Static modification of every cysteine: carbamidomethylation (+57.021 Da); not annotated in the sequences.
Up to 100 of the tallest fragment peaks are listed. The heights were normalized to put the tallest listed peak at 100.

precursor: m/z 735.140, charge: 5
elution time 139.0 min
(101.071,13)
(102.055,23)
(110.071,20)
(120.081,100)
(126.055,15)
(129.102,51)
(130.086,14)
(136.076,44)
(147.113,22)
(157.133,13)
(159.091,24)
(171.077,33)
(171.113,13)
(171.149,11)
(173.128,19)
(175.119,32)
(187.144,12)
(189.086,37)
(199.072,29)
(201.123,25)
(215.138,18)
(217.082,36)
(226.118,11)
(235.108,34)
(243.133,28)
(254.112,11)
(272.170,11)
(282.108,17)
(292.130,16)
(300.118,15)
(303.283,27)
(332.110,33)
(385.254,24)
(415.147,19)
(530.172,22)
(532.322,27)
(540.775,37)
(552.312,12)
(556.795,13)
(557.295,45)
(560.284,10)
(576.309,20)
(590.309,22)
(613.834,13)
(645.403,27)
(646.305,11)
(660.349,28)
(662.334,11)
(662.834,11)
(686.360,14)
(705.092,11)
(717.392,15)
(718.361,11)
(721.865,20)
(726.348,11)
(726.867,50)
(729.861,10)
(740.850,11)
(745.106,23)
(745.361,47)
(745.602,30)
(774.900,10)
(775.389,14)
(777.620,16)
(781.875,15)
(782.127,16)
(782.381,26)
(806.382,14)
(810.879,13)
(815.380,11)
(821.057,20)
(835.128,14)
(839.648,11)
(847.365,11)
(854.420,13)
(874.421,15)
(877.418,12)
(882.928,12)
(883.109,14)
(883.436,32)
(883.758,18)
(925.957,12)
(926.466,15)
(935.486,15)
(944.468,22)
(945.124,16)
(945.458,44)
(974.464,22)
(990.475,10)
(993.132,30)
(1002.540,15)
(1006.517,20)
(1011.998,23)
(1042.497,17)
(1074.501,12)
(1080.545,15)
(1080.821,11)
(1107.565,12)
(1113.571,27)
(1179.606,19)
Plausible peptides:
- ESTDDFGSWSVHTDKESSEDISETNDKLFPLR (0.90)
From protein: Reticulon-3 (RTN3, O95197) | Residues: 267-298 | Organism: Homo sapiens
Ion assignments: 102.06 is a1, 110.07 is H immonium, 120.08 is F immonium, 159.09 is W immonium, 175.12 is y1, 189.09 is a2, 199.07 is b2-H2O, 217.08 is b2, 292.13 is int FGS, 300.12 is b3-H2O, 332.11 is int TDD, 385.25 is y3, 415.15 is b4-H2O, 530.17 is b5-H2O, 532.32 is y4, 552.31 is y9++, 645.40 is y5, 660.35 is y11++, 775.39 is y20+++, 821.06 is y21+++, 883.11 is y23+++, 883.44 is y23+++ isotope, 925.96 is y16++, 926.47 is y16++ isotope, 945.12 is y24+++, 945.46 is y24+++ isotope, 990.48 is y17++, 993.13 is y26+++

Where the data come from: Derived from Homo sapiens. Conditions of this sample: material: brain tissue; clinical group: idiopathic Parkinson's disease. Proteins were cut into peptides with trypsin. Tandem mass spectra were obtained on Q Exactive HF by means of HCD fragmentation.